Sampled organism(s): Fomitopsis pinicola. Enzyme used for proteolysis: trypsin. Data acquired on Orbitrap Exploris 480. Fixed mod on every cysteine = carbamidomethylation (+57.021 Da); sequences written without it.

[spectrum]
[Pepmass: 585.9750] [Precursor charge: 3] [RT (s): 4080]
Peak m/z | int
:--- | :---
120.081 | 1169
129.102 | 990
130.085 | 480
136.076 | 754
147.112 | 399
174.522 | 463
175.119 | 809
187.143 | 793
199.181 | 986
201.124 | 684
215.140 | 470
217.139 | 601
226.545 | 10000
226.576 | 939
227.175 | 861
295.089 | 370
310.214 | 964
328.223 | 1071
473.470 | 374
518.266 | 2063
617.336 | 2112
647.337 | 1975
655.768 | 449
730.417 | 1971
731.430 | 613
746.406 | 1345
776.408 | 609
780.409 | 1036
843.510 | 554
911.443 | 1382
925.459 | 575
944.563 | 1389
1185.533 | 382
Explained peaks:
147.112: y1+ +K
647.337: y7+
746.406: y8+ +V
780.409: b7+
911.443: b8+ +M
129.102: y1-H2O+
130.085: y1-NH3+
120.081: Imm-F
Suggested sequence: KGFQFTAMVVGESGLGK (prob. 90%)
PTMs: none; Formula: C79H126N20O23S; Calculated mass: 1754.9025 Da; Intensity explained: 22%; Residues whose order the peaks leave open: K1-A7, G11-G16
Looks chimeric with: LLTLLVGATNR [z=2] - y1+ 175.119, b2+ 227.175, b3+ 328.223, y5+ 518.266, y6+ 617.336, y7+ 730.417, y8+ 843.510